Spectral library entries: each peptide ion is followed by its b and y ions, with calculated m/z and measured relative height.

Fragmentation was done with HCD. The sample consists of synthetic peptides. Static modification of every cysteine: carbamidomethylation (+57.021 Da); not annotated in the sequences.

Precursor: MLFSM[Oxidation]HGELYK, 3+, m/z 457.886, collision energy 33
{147.113, 931} = y1
{245.132, 347} = b2
{310.176, 681} = y2
{373.695, 361} = y6^2
{392.200, 14} = b3
{423.260, 236} = y3
{447.213, 306} = y7^2
{490.729, 750} = y8^2
{552.303, 111} = y4
{564.263, 833} = y9^2
{609.324, 931} = y5
{613.273, 42} = b10^2
{620.805, 167} = y10^2
{746.383, 1000} = y6
{820.348, 56} = b7
{893.419, 125} = y7
{980.451, 361} = y8
{1127.519, 28} = y9

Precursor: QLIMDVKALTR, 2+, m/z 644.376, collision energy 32
{175.119, 290} = y1
{242.150, 510} = b2
{276.167, 60} = y2
{294.695, 30} = y5^2
{344.229, 60} = y6^2
{355.234, 280} = b3
{389.251, 140} = y3
{401.743, 80} = y7^2
{460.288, 320} = y4
{467.263, 230} = y8^2
{486.274, 10} = b4
{523.805, 340} = y9^2
{580.347, 120} = y10^2
{588.383, 370} = y5
{687.451, 430} = y6
{700.370, 20} = b6
{802.478, 570} = y7
{933.519, 1000} = y8
{1012.586, 20} = b9
{1046.603, 780} = y9
{1159.687, 40} = y10

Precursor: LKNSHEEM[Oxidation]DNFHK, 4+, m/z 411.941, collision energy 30
{147.113, 830} = y1
{216.124, 160} = y3^2
{242.186, 100} = b2
{273.145, 350} = y4^2
{284.172, 970} = y2
{330.659, 90} = y5^2
{355.185, 110} = b6^2
{401.501, 100} = y9^3
{419.706, 780} = b7^2
{431.240, 1000} = y3
{468.526, 260} = y11^3
{493.224, 300} = b8^2
{511.225, 680} = y12^3
{545.283, 380} = y4
{550.737, 150} = b9^2
{601.748, 350} = y9^2
{645.264, 280} = y10^2
{660.310, 530} = y5
{702.286, 540} = y11^2
{807.345, 100} = y6

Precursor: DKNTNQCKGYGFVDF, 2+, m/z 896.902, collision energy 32
{166.086, 690} = y1
{244.129, 1000} = b2
{281.113, 840} = y2
{358.172, 670} = b3
{380.182, 310} = y3
{459.220, 320} = b4
{573.263, 220} = b5
{633.780, 210} = b11^2
{701.321, 370} = b6
{707.314, 600} = b12^2
{756.849, 500} = b13^2
{814.362, 780} = b14^2
{861.352, 220} = b7
{932.451, 340} = y8
{989.447, 390} = b8
{1046.468, 220} = b9
{1092.482, 210} = y9
{1209.532, 180} = b10
{1413.622, 190} = b12

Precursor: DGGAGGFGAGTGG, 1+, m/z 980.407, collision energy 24
{230.077, 20} = b3
{234.108, 30} = y3
{291.130, 40} = y4
{301.114, 30} = b4
{358.136, 30} = b5
{362.167, 70} = y5
{415.157, 100} = b6
{419.188, 610} = y6
{562.226, 540} = b7
{566.257, 430} = y7
{619.247, 320} = b8
{623.278, 290} = y8
{680.300, 510} = y9
{690.284, 1000} = b9
{747.306, 330} = b10
{751.337, 120} = y10
{808.358, 200} = y11
{848.353, 650} = b11
{865.380, 50} = y12
{905.375, 180} = b12

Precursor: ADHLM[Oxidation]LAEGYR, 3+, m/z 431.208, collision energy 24
{175.119, 70} = y1
{292.628, 130} = b5^2
{298.145, 20} = y5^2
{324.130, 30} = b3
{338.182, 30} = y2
{349.171, 120} = b6^2
{384.689, 40} = b7^2
{395.204, 430} = y3
{437.214, 60} = b4
{524.246, 1000} = y4
{559.253, 10} = b10^2
{584.250, 430} = b5
{595.283, 260} = y5
{610.790, 20} = y10^2
{697.334, 330} = b6
{708.367, 60} = y6
{768.371, 60} = b7

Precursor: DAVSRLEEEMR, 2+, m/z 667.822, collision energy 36
{175.119, 580} = y1
{187.071, 290} = b2
{286.140, 170} = b3
{306.159, 890} = y2
{435.202, 180} = y3
{529.273, 120} = b5
{564.245, 220} = y4
{574.790, 30} = y9^2
{610.309, 1000} = y10^2
{693.287, 180} = y5
{771.400, 120} = b7
{806.371, 330} = y6
{900.442, 270} = b8
{1029.485, 520} = b9
{1160.525, 40} = b10

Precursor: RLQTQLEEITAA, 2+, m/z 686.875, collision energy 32
{161.092, 150} = y2
{262.140, 120} = y3
{270.192, 30} = b2
{370.724, 80} = b6^2
{398.251, 90} = b3
{435.246, 130} = b7^2
{499.299, 50} = b4
{499.767, 100} = b8^2
{606.833, 210} = b10^2
{627.357, 280} = b5
{740.441, 340} = b6
{869.484, 500} = b7
{998.527, 1000} = b8
{1111.611, 240} = b9
{1212.658, 100} = b10

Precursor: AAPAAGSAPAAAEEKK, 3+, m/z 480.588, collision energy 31
{143.081, 225} = b2
{147.113, 202} = y1
{240.134, 348} = b3
{275.208, 191} = y2
{302.669, 79} = y5^2
{311.171, 67} = b4
{338.187, 191} = y6^2
{382.208, 22} = b5
{404.250, 101} = y3
{422.232, 1000} = y8^2
{457.751, 90} = y9^2
{501.267, 45} = y10^2
{526.262, 34} = b7
{529.777, 169} = y11^2
{533.293, 191} = y4
{565.296, 393} = y12^2
{597.299, 22} = b8
{600.815, 303} = y13^2
{604.330, 416} = y5
{649.341, 292} = y14^2
{675.367, 483} = y6
{694.352, 67} = b9
{746.404, 326} = y7
{765.389, 22} = b10
{843.457, 517} = y8
{914.494, 67} = y9
{1001.526, 34} = y10
{1058.548, 67} = y11
{1129.585, 56} = y12
{1200.622, 22} = y13

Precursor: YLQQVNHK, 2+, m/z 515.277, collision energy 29
{147.113, 973} = y1
{277.155, 459} = b2
{284.172, 216} = y2
{377.204, 351} = y6^2
{398.215, 324} = y3
{433.746, 243} = y7^2
{497.283, 270} = y4
{625.342, 487} = y5
{746.383, 108} = b6
{753.400, 1000} = y6
{866.484, 270} = y7